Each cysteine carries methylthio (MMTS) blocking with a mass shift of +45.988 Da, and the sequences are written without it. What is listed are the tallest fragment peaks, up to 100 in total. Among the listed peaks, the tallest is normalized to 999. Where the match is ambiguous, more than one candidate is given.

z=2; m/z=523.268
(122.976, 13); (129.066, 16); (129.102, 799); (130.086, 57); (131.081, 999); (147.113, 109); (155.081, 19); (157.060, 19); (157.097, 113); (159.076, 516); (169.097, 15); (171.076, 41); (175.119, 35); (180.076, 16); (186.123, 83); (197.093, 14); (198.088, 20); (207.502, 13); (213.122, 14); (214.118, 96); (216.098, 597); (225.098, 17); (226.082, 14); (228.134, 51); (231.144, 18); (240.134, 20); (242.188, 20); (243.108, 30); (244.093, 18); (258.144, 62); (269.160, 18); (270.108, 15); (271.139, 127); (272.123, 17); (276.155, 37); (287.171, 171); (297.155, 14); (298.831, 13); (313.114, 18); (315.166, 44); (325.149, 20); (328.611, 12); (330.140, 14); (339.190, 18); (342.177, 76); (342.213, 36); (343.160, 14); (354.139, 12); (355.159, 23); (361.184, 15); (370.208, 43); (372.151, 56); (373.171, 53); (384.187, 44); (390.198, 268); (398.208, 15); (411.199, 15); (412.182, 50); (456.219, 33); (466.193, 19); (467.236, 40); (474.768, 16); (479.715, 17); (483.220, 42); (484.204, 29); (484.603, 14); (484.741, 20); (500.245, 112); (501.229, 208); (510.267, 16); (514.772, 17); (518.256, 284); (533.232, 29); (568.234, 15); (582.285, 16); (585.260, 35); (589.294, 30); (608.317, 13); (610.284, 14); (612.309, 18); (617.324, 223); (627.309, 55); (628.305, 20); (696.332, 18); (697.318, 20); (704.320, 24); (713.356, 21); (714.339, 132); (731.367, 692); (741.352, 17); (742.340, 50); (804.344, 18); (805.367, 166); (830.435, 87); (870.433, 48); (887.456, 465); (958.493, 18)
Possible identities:
* SAGVNVQNEK (99%)
Mods: none | Theoretical neutral mass: 1044.5200 Da | Bonds covered: 9 of 9 | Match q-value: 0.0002 | Measured neutral mass: 1044.521 Da | Residues whose order the peaks leave open: none
Marked peaks:
129.07: AG internal
129.10: y1-H2O
130.09: y1-NH3
131.08: a2
147.11: y1
157.10: GV internal
159.08: b2
186.12: VN-CO internal
198.09: b3-H2O
214.12: VN internal
216.10: b3
226.08: NE-H2O internal
228.13: VQ internal
243.11: QN internal
244.09: NE internal
258.14: y2-H2O
271.14: GVN internal
276.16: y2
287.17: a4
297.16: b4-H2O
315.17: b4
342.18: NVQ internal
354.14: QNE-H2O internal
370.21: GVNV internal
372.15: QNE internal
373.17: y3-NH3
390.20: y3
411.20: b5-H2O
412.18: b5-NH3
456.22: NVQN internal
500.25: y4-H2O
501.23: y4-NH3
510.27: b6-H2O
518.26: y4
617.32: y5
713.36: y6-H2O
714.34: y6-NH3
731.37: y6
830.44: y7
870.43: y8-NH3
887.46: y8
958.49: y9

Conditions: Biological source: Marchantia polymorpha. The sample was digested using trypsin. Spectra were recorded on Orbitrap Exploris 480 using HCD fragmentation.